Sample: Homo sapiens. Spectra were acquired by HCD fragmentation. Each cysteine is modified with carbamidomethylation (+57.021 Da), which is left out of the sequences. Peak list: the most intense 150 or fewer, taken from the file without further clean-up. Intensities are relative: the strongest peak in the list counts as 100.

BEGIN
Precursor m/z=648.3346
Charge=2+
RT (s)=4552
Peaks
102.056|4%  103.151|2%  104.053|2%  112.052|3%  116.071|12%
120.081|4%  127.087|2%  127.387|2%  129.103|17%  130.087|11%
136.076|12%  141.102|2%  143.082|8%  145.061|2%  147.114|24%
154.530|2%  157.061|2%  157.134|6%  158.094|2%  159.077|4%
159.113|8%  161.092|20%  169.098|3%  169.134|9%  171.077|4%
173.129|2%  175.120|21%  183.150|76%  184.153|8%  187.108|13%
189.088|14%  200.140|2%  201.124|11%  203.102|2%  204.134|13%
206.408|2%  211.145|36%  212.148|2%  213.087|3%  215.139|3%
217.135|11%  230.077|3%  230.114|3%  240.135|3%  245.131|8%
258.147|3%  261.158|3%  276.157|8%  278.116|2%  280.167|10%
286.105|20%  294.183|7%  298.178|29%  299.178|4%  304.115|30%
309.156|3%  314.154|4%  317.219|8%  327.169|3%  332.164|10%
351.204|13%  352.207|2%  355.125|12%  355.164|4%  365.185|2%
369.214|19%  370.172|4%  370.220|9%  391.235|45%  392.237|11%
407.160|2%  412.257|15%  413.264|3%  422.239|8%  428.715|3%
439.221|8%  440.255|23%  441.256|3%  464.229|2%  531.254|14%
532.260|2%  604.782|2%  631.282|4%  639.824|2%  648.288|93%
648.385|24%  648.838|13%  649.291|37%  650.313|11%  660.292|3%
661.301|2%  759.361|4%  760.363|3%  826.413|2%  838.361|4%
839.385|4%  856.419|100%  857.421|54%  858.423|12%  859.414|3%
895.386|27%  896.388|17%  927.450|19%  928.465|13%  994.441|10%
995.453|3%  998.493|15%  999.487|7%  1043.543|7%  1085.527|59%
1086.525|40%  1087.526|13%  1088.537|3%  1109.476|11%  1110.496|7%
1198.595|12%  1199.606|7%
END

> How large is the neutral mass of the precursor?
1294.655 Da, obtained as 2 × (m/z − 1.00728).

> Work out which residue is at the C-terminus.
Arginine, written R.

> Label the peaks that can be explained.
E immonium	102.056
AP-CO internal	141.102
AA internal	143.082
GS internal	145.061
y1-NH3	158.094
SA internal	159.077
AP internal	169.098
LS-CO internal	173.129
y1	175.120
a2	183.150
a2 13C	184.153
LS internal	201.124
b2	211.145
b2 13C	212.148
PD internal	213.087
SAA internal	230.114
AAP internal	240.135
b3-H2O	280.167
b3	298.178
SAAP internal	327.169
b4-H2O	351.204
b4-H2O 13C	352.207
b4	369.214
y3-NH3	370.172
b4 13C	370.220
a5	412.257
a5 13C	413.264
b5-H2O	422.239
y8 2+	428.715
b5	440.255
b5 13C	441.256
y9 2+	464.229
y5	531.254
y5 13C	532.260
parent-NH3 2+	639.824
y6	660.292
y6 13C	661.301
y7	759.361
y7 13C	760.363
y8-NH3	839.385
y8	856.419
y8 13C	857.421
y8 13C2	858.423
y9	927.450
y10	998.493
y10 13C	999.487
y11	1085.527
y11 13C	1086.525
y11 13C2	1087.526
y11 13C3	1088.537
y12	1198.595
y12 13C	1199.606

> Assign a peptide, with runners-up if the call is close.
{"PLSAAPVEGSPDR": 0.99}